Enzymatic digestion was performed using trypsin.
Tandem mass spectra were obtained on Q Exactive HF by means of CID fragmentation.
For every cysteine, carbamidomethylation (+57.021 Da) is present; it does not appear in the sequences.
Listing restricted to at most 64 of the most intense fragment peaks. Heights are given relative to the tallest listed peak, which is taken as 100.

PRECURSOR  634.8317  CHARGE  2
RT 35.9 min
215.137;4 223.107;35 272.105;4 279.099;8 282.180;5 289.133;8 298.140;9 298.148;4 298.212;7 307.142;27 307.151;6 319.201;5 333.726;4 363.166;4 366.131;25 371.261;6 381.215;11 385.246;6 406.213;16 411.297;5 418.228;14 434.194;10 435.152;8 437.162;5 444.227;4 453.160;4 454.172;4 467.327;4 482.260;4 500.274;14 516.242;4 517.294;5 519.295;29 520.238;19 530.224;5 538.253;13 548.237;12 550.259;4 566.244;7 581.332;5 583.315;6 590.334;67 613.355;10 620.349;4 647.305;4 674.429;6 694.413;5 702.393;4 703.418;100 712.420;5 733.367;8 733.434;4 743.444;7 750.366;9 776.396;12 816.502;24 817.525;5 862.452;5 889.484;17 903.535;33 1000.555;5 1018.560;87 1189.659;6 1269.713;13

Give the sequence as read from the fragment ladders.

Since the precursor at m/z 634.8317 has charge 2+, its neutral mass is 1267.649 Da.

Take water plus a proton (19.018) as the start and read the y series from the C-terminus:
y2 307.142: +288.124 = tentatively C(+57.02) + K, order unknown
y3 406.213: +99.071 = V
y4 519.295: +113.082 = L/I
y5 590.334: +71.039 = A
y6 703.418: +113.084 = L/I
y7 816.502: +113.084 = L/I
y8 903.535: +87.033 = S
y9 1018.560: +115.025 = D
Step from the last y ion to MH+: 250.10 = tentatively S + Y, order unknown

b series | from N-terminus | start H+ (1.007):
b 366.131: +365.124 = a gap of unknown composition
b 453.160: +87.029 = S
b 566.244: +113.084 = L/I
b 750.366: +184.122 = tentatively A + L/I, order unknown

Partial sequence: {250.10}DSLLALV{288.124}. L is written for L/I.

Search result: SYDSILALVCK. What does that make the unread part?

SY weighs 250.095, for the gap of 250.10.
C(+57.02)K weighs 288.126, for the gap of 288.124.
Its calculated mass is 1267.648 Da, and the precursor gives 1267.649.

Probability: 99%
Marked peaks:
  223.11 a_2
  279.10 internal YD
  289.13 y_2-H2O
  298.21 internal ILA
  307.14 y_2
  366.13 b_3
  385.25 internal SILA
  406.21 y_3
  411.30 internal ILAL
  435.15 b_4-H2O
  444.23 internal ALVC
  453.16 b_4
  519.30 y_4
  538.25 a_5
  548.24 b_5-H2O
  566.24 b_5
  590.33 y_5
  703.42 y_6
  750.37 b_7
  816.50 y_7
  903.54 y_8
  1000.56 y_9-H2O
  1018.56 y_9